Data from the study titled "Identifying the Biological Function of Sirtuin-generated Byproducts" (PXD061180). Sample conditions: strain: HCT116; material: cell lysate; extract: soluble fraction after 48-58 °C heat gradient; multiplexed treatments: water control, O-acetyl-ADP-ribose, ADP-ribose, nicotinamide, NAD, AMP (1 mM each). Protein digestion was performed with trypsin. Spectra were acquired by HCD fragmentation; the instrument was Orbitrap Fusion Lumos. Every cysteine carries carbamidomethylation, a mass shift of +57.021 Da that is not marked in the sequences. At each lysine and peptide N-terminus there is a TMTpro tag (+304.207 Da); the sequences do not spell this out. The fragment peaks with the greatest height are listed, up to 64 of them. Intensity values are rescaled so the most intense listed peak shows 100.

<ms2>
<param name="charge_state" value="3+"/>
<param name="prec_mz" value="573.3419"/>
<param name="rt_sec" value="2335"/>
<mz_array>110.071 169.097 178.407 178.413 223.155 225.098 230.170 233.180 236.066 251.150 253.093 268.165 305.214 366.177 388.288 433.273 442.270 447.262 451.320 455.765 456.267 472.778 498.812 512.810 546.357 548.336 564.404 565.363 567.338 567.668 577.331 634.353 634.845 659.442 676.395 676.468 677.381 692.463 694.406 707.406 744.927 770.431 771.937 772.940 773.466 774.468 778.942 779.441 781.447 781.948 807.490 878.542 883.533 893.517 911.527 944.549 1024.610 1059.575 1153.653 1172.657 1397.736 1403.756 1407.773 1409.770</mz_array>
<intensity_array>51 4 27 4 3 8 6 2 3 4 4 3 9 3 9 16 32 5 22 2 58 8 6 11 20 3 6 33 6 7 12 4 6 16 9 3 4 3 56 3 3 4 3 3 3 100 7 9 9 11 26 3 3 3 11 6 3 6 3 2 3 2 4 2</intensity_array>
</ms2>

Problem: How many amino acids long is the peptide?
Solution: Residue count: 9.

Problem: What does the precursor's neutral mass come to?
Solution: First m/z − 1.00728, then × 3: 1717.004 Da.

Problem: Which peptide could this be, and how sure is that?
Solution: QLLDHLENK, almost certain, 99%

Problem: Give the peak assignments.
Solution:
- y1, 451.320
- y2, 565.363
- y3, 694.406
- y4, 807.490
- y5, 944.549
- y5^2+, 472.778
- y6, 1059.575
- y7, 1172.657
- b1, 433.273
- b2, 546.357
- b3, 659.442
- b4, 774.468
- b5, 911.527
- b5^2+, 456.267
- b6, 1024.610
- b6^2+, 512.810
- b7, 1153.653
- b7^2+, 577.331
- b8^2+, 634.353
- y2-17, 548.336
- y3-18, 676.395
- y3-17, 677.381
- b5-18, 893.517
- b5-18^2+, 447.262
- a5, 883.533
- p-18^3+, 567.338
- p-17^3+, 567.668
- HL-28 internal, 223.155
- DH-28 internal, 225.098
- HL internal, 251.150
- DH internal, 253.093
- LDH internal, 366.177
- imm H, 110.071
- cleaved tag, 305.214

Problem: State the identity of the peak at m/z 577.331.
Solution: The annotation at m/z 577.331 is b7^2+, which stands for the first 7 residues (QLLDHLE), charge 2+.